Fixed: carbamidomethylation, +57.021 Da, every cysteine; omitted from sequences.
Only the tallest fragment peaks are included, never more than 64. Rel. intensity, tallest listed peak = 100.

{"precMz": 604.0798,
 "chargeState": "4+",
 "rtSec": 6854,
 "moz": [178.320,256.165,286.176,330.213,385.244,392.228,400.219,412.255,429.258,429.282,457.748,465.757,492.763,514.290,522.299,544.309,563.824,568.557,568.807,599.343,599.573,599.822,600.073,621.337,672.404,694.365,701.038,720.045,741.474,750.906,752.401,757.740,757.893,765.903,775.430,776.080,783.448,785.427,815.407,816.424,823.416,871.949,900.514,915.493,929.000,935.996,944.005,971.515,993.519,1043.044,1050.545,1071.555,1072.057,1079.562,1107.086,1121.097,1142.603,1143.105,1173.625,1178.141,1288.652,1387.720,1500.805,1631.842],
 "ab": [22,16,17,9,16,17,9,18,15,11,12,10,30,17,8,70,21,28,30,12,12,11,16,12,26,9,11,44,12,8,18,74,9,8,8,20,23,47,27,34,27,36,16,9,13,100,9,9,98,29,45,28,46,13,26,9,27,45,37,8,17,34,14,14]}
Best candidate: AALGVDKIDSWDVLMKPENIAK
ID confidence: 90%
Alternative assignments: none found
Modifications: none
Precursor error: +7.4 ppm
Share of listed intensity explained: 85%
Precursor neutral mass: 2412.290 Da
Stretches of unproven order: S10-W11, K16-P17
Ion assignments: 465.757 y8^2+, 522.299 y9^2+, 765.903 y13^2+, 823.416 y14^2+, 944.005 y16^2+, 701.038 y18^3+, 1079.562 y19^2+, 720.045 y19^3+, 757.740 y20^3+, 568.557 y20^4+, 429.258 z4, 783.448 z7, 392.228 z7^2+, 457.748 z8^2+, 514.290 z9^2+, 563.824 z10^2+, 621.337 z11^2+, 757.893 z13^2+, 815.407 z14^2+, 935.996 z16^2+, 1043.044 z18^2+, 1071.555 z19^2+, 752.401 z20^3+, 776.080 z21^3+, 256.165 b3, 412.255 b5, 330.213 c4, 429.282 c5, 544.309 c6, 672.404 c7, 900.514 c9, 1173.625 c11, 1288.652 c12, 1387.720 c13, 694.365 c13^2+, 1500.805 c14, 750.906 c14^2+, 1631.842 c15, 816.424 c15^2+, 929.000 c17^2+, 993.519 c18^2+, 1050.545 c19^2+, 1107.086 c20^2+, 1142.603 c21^2+, 915.493 z8+1, 599.573 precursor-18^4+, 599.822 precursor-17^4+, 400.219 int. GVDK, 568.807 y20^4+ isotope, 600.073 precursor-17^4+ isotope, 1072.057 z19^2+ isotope, 1143.105 c21^2+ isotope

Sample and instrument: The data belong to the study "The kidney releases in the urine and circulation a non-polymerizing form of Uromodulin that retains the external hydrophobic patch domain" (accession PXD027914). The proteins underwent trypsin digestion. The method of fragmentation was EThcD.